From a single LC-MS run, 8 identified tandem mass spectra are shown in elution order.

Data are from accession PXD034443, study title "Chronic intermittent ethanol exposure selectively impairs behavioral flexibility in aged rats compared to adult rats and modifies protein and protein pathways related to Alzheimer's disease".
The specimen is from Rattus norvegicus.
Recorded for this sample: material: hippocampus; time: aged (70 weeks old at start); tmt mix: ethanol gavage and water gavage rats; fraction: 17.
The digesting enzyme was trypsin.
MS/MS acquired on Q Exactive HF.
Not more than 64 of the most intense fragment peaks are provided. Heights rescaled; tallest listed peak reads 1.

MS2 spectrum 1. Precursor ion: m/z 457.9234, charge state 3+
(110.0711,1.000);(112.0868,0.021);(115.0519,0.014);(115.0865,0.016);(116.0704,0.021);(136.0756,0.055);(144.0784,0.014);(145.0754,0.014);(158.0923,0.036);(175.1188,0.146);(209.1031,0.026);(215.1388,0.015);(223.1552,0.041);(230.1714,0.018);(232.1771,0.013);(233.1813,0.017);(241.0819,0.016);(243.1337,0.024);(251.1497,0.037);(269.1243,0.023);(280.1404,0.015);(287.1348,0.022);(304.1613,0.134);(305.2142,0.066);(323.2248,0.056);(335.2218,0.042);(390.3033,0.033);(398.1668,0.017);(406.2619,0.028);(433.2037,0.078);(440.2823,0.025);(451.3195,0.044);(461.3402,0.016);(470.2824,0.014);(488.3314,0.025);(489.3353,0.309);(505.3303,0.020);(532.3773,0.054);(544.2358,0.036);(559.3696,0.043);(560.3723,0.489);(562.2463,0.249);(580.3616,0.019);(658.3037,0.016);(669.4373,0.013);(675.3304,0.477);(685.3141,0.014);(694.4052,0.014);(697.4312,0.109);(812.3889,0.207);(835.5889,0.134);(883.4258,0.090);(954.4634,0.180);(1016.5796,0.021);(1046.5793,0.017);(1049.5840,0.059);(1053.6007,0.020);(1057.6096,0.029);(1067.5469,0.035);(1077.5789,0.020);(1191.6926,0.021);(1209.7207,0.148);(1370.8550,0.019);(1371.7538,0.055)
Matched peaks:
m/z 175.1188: y1
m/z 304.1613: y2
m/z 433.2037: y3
m/z 562.2463: y4
m/z 675.3304: y5
m/z 812.3889: y6
m/z 883.4258: y7
m/z 954.4634: y8
m/z 489.3353: b2
m/z 560.3723: b3
m/z 697.4312: b4
m/z 470.2824: b6(2+)
m/z 158.0923: y1-17
m/z 287.1348: y2-17
m/z 544.2358: y4-18
m/z 658.3037: y5-17
m/z 390.3033: a1
m/z 461.3402: a2
m/z 532.3773: a3
m/z 669.4373: a4
m/z 1371.7538: precursor
m/z 209.1031: AH internal
m/z 215.1388: LE-28 internal
m/z 223.1552: HL-28 internal
m/z 243.1337: LE internal
m/z 251.1497: HL internal
m/z 280.1404: AAH internal
m/z 110.0711: H immonium
m/z 112.0868: R-17 immonium
m/z 305.2142: cleaved tag
Best match: [TMTpro]-LAAHLEEER
Est. probability: 0.99
Precursor error: +0.4 ppm
Explained intensity: 79%
Bond coverage: 8 of 8
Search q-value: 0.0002

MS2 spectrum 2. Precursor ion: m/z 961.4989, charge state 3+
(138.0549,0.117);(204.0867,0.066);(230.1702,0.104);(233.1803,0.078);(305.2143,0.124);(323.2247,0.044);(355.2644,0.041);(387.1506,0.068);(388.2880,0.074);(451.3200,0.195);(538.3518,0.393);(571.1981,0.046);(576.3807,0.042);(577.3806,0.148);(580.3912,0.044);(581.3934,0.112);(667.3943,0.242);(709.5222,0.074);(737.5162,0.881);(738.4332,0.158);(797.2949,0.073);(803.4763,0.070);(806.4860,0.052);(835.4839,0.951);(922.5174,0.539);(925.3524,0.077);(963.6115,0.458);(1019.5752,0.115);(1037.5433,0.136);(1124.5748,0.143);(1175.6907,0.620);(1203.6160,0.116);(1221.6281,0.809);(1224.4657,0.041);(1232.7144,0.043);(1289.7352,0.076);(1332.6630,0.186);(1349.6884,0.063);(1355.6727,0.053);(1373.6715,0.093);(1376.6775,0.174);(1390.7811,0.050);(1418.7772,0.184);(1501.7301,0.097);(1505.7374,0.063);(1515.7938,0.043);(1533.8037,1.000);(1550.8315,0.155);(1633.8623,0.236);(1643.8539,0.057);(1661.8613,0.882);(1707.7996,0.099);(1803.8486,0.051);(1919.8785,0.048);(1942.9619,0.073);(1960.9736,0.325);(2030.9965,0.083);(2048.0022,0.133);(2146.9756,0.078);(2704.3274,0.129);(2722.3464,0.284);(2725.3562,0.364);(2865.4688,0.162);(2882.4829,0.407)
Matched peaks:
m/z 451.3200: y1
m/z 538.3518: y2
m/z 667.3943: y3
m/z 738.4332: y4
m/z 835.4839: y5
m/z 922.5174: y6
m/z 1037.5433: y7
m/z 1124.5748: y8
m/z 1221.6281: y9
m/z 1349.6884: y10
m/z 1707.7996: y14
m/z 1919.8785: y16
m/z 737.5162: b1
m/z 963.6115: b3
m/z 1175.6907: b5
m/z 1232.7144: b6
m/z 1289.7352: b7
m/z 1418.7772: b8
m/z 1533.8037: b9
m/z 1661.8613: b10
m/z 1960.9736: b13
m/z 2048.0022: b14
m/z 1203.6160: y9-18
m/z 1332.6630: y10-17
m/z 1515.7938: b9-18
m/z 1643.8539: b10-18
m/z 1942.9619: b13-18
m/z 2030.9965: b14-17
m/z 709.5222: a1
m/z 1390.7811: a8
m/z 1633.8623: a10
m/z 2882.4829: precursor
m/z 387.1506: PSDS internal
m/z 571.1981: PDGGED internal
m/z 305.2143: cleaved tag
Best match: [TMTpro]-K[TMTpro]PEPDGGEDQPSDSPAESK[TMTpro]
Est. probability: 0.99
Precursor error: -0.5 ppm
Explained intensity: 77%
Bond coverage: 16 of 18
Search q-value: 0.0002

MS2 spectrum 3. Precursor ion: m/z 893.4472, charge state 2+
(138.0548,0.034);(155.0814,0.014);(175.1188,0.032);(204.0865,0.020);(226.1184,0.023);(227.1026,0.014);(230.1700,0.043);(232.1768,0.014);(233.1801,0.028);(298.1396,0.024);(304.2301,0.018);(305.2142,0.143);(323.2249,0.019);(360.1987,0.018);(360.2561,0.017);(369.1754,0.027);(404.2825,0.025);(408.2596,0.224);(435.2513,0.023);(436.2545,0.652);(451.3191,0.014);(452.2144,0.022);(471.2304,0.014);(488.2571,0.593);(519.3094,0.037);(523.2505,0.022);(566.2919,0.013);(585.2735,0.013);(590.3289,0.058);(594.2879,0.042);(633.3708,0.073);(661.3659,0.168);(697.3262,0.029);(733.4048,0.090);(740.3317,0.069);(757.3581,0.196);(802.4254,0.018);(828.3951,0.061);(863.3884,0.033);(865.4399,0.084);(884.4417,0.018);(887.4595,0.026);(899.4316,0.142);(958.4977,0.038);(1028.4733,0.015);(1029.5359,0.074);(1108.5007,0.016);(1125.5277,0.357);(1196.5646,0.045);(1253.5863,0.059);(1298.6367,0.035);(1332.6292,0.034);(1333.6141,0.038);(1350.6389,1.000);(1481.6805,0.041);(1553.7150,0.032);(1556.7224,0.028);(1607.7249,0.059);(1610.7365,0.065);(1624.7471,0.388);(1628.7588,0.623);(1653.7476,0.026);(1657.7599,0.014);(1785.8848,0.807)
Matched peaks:
m/z 175.1188: y1
m/z 360.1987: y4
m/z 488.2571: y6
m/z 757.3581: y9
m/z 828.3951: y10
m/z 899.4316: y11
m/z 1028.4733: y12
m/z 1125.5277: y13
m/z 1196.5646: y14
m/z 1253.5863: y15
m/z 1350.6389: y16
m/z 436.2545: b1
m/z 590.3289: b3
m/z 661.3659: b4
m/z 887.4595: b6
m/z 958.4977: b7
m/z 1029.5359: b8
m/z 1298.6367: b11
m/z 471.2304: y6-17
m/z 585.2735: y7-18
m/z 740.3317: y9-17
m/z 1108.5007: y13-17
m/z 1332.6292: y16-18
m/z 1333.6141: y16-17
m/z 408.2596: a1
m/z 633.3708: a4
m/z 884.4417: precursor-18(2+)
m/z 1785.8848: precursor
m/z 155.0814: PG internal
m/z 226.1184: PGA internal
m/z 227.1026: PE internal
m/z 298.1396: APE internal
m/z 369.1754: APEA internal
m/z 452.2144: PGAPE internal
m/z 523.2505: PGAPEA internal
m/z 305.2142: cleaved tag
Best match: [TMTpro]-MPGAPEAAPGDGAGAGR
Est. probability: 0.99
Precursor error: -0.1 ppm
Explained intensity: 73%
Bond coverage: 11 of 16
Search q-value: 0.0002

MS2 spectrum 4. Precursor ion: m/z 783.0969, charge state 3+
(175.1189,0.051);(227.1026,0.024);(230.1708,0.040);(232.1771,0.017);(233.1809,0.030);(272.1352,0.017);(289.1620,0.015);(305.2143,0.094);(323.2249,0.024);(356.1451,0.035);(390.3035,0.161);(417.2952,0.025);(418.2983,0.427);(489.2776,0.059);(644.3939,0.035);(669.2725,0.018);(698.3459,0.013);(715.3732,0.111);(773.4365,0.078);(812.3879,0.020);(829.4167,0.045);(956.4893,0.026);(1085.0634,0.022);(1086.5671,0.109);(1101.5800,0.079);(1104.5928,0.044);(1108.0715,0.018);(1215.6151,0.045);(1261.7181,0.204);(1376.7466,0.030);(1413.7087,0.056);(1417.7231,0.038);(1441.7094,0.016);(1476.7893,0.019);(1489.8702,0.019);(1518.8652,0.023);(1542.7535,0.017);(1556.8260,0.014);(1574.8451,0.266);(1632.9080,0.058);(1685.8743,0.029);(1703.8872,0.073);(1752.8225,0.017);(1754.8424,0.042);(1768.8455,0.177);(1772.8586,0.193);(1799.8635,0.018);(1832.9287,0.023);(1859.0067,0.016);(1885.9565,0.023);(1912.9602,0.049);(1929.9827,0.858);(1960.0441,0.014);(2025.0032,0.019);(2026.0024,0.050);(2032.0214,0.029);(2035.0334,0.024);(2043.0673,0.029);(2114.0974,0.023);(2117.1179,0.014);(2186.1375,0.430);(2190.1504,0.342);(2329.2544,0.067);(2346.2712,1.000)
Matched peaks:
m/z 175.1189: y1
m/z 289.1620: y2
m/z 489.2776: y4
m/z 715.3732: y6
m/z 829.4167: y7
m/z 1261.7181: y8
m/z 1376.7466: y9
m/z 1574.8451: y11
m/z 1703.8872: y12
m/z 1832.9287: y13
m/z 1929.9827: y14
m/z 418.2983: b1
m/z 644.3939: b3
m/z 773.4365: b4
m/z 1086.5671: b7
m/z 1518.8652: b8
m/z 1632.9080: b9
m/z 1859.0067: b11
m/z 1960.0441: b12
m/z 272.1352: y2-17
m/z 698.3459: y6-17
m/z 812.3879: y7-17
m/z 1556.8260: y11-18
m/z 1685.8743: y12-18
m/z 1912.9602: y14-17
m/z 956.4893: y14-18(2+)
m/z 390.3035: a1
m/z 227.1026: PE internal
m/z 356.1451: PEE internal
m/z 669.2725: PEEPTD internal
m/z 305.2143: cleaved tag
Best match: [TMTpro]-IPEEPTDK[TMTpro]NPETVNR
Est. probability: 0.99
Precursor error: +0.5 ppm
Explained intensity: 50%
Bond coverage: 12 of 14
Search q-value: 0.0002

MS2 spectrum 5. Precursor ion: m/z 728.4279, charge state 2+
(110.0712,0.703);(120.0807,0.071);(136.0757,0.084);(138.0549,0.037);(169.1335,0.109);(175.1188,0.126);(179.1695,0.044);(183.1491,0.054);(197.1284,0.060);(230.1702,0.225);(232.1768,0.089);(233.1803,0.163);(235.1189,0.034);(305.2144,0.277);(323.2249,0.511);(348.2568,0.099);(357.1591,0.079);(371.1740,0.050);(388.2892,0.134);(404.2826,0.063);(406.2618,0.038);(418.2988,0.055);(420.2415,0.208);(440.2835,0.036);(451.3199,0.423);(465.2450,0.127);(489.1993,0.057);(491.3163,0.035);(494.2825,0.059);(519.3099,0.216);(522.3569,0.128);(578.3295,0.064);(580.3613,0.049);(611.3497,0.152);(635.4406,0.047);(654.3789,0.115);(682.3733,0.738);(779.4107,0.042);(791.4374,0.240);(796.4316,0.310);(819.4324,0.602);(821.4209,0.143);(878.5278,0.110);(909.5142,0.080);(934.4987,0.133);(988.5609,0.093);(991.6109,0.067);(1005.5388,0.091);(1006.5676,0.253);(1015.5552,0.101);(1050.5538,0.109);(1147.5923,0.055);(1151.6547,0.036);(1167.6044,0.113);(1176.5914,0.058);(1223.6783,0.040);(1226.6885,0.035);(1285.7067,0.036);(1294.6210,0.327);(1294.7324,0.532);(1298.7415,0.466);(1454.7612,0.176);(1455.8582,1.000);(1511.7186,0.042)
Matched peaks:
m/z 451.3199: y1
m/z 522.3569: y2
m/z 635.4406: y3
m/z 878.5278: y6
m/z 991.6109: y7
m/z 465.2450: b1
m/z 578.3295: b2
m/z 821.4209: b5
m/z 934.4987: b6
m/z 1005.5388: b7
m/z 1455.8582: precursor
m/z 305.2144: cleaved tag
Best match: [TMTpro]-C[Carbamidomethyl]IGGEIAK[TMTpro]
Est. probability: 0.90
Precursor error: +0.0 ppm
Explained intensity: 24%
Bond coverage: 5 of 7
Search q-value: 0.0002

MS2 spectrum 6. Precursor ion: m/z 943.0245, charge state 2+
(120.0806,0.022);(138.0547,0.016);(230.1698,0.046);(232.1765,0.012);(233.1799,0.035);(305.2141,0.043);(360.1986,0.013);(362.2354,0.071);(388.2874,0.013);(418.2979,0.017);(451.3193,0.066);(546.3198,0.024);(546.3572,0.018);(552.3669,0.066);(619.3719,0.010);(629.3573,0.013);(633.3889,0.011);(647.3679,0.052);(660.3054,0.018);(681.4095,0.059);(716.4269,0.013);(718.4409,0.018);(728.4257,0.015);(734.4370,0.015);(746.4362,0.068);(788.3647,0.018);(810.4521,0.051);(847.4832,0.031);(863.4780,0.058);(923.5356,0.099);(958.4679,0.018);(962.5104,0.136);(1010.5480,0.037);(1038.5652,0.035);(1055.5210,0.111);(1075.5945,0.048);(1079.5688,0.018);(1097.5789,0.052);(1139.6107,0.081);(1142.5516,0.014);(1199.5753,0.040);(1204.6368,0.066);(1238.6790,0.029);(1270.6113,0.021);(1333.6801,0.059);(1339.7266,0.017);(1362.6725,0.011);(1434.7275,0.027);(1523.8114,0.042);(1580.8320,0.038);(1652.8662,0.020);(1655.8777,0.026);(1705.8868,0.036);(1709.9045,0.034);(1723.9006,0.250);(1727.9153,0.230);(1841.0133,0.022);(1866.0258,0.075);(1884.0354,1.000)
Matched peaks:
m/z 451.3193: y1
m/z 552.3669: y2
m/z 681.4095: y3
m/z 810.4521: y4
m/z 923.5356: y5
m/z 1038.5652: y6
m/z 1139.6107: y7
m/z 1238.6790: y8
m/z 1339.7266: y9
m/z 1523.8114: y11
m/z 362.2354: b1
m/z 546.3198: b3
m/z 647.3679: b4
m/z 746.4362: b5
m/z 847.4832: b6
m/z 962.5104: b7
m/z 1075.5945: b8
m/z 1204.6368: b9
m/z 1333.6801: b10
m/z 1434.7275: b11
m/z 629.3573: b4-18
m/z 728.4257: b5-18
m/z 619.3719: a4
m/z 718.4409: a5
m/z 305.2141: cleaved tag
Best match: [TMTpro]-GPSTVTDLEETK[TMTpro]
Est. probability: 0.99
Precursor error: +0.4 ppm
Explained intensity: 34%
Bond coverage: 10 of 11
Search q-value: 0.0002

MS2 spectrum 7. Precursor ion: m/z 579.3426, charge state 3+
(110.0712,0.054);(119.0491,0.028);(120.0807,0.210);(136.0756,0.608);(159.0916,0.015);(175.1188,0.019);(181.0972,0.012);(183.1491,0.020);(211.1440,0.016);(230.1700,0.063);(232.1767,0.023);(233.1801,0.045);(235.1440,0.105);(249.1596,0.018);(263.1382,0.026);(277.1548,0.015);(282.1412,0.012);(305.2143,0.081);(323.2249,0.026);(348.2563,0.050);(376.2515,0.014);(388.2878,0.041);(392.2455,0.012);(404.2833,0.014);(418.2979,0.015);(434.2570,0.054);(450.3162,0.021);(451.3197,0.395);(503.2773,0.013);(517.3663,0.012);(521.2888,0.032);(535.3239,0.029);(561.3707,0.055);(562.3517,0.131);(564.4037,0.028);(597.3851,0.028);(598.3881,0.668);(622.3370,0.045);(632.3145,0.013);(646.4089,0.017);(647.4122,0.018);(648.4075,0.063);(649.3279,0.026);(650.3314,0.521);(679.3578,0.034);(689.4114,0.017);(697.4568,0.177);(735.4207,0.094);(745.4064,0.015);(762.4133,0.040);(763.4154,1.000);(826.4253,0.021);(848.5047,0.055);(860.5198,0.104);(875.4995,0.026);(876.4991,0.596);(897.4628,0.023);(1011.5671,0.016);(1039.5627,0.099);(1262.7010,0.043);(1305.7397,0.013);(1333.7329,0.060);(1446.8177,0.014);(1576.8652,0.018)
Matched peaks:
m/z 451.3197: y1
m/z 598.3881: y2
m/z 697.4568: y3
m/z 860.5198: y4
m/z 434.2570: b1
m/z 521.2888: b2
m/z 650.3314: b3
m/z 763.4154: b4
m/z 876.4991: b5
m/z 1039.5627: b6
m/z 503.2773: b2-18
m/z 632.3145: b3-18
m/z 745.4064: b4-18
m/z 622.3370: a3
m/z 735.4207: a4
m/z 848.5047: a5
m/z 1011.5671: a6
m/z 235.1440: YV-28 internal
m/z 249.1596: IY-28 internal
m/z 263.1382: YV internal
m/z 277.1548: IY internal
m/z 120.0807: F immonium
m/z 136.0756: Y immonium
m/z 305.2143: cleaved tag
Best match: [TMTpro]-ESELIYVFK[TMTpro]
Est. probability: 0.99
Precursor error: +0.4 ppm
Explained intensity: 80%
Bond coverage: 8 of 8
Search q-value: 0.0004

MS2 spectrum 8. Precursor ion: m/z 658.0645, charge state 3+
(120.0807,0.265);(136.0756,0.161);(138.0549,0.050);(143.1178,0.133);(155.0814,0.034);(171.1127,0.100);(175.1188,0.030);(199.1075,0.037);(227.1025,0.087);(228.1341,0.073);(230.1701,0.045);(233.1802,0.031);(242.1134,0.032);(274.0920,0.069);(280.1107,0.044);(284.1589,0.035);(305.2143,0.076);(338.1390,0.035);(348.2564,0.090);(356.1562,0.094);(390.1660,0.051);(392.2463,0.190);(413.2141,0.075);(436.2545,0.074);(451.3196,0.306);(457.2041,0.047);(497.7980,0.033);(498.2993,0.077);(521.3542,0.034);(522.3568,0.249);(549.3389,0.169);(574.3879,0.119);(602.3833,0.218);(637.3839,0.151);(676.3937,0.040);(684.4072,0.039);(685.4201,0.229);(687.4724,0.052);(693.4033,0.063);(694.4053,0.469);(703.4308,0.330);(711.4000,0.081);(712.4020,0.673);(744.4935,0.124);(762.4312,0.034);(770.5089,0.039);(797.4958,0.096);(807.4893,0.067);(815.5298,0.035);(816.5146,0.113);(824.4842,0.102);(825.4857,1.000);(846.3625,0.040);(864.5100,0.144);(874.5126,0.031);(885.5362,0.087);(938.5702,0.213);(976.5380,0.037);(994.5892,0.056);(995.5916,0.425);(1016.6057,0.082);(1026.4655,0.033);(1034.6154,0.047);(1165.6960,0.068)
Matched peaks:
m/z 451.3196: y1
m/z 522.3568: y2
m/z 637.3839: y3
m/z 694.4053: y4
m/z 807.4893: y5
m/z 864.5100: y6
m/z 1034.6154: y8
m/z 436.2545: b1
m/z 549.3389: b2
m/z 712.4020: b3
m/z 825.4857: b4
m/z 938.5702: b5
m/z 995.5916: b6
m/z 1165.6960: b8
m/z 676.3937: y4-18
m/z 1016.6057: y8-18
m/z 684.4072: a3
m/z 797.4958: a4
m/z 143.1178: IG-28 internal
m/z 171.1127: IG internal
m/z 228.1341: GLG internal
m/z 136.0756: Y immonium
m/z 305.2143: cleaved tag
Best match: [TMTpro]-MLYLIGLGLGDAK[TMTpro]
Est. probability: 0.99
Precursor error: -0.4 ppm
Explained intensity: 59%
Bond coverage: 12 of 12
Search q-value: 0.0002